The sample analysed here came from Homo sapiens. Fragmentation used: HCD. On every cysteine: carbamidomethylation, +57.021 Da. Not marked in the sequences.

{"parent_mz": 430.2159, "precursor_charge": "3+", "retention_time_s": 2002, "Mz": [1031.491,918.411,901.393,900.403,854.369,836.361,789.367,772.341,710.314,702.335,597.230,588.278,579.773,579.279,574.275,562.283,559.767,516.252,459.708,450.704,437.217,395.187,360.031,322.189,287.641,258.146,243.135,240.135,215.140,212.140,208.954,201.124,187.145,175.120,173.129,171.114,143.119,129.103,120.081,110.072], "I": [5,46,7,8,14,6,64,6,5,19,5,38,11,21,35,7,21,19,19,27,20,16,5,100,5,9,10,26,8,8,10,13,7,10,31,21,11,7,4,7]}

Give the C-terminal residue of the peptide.
Arginine, symbol R.

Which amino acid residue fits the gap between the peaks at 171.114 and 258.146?
The peaks are 87.032 apart, matching serine (S) with residue mass 87.032.

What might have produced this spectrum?
LGSLESQHDFR (99%)

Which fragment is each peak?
[(322.189, "y2"), (789.367, "y6"), (918.411, "y7"), (588.278, "y10++"), (574.275, "y4"), (173.129, "int SL-CO"), (450.704, "y7-H2O++"), (240.135, "b3-H2O"), (559.767, "y9++"), (171.114, "b2"), (437.217, "y3"), (702.335, "y5"), (459.708, "y7++"), (516.252, "y8++"), (395.187, "y6++"), (201.124, "int SL"), (143.119, "a2"), (175.120, "y1"), (243.135, "int LE"), (258.146, "b3"), (900.403, "y7-H2O"), (215.140, "int LE-CO"), (110.072, "immonium H"), (772.341, "y6-NH3"), (287.641, "y4++"), (1031.491, "y8"), (120.081, "immonium F")]

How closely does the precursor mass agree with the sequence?
The m/z calculates to 430.2142, so the error is +4.0 ppm.

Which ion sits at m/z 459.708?
What appears at m/z 459.708 is y7++, namely the last 7 residues (ESQHDFR), charge 2+.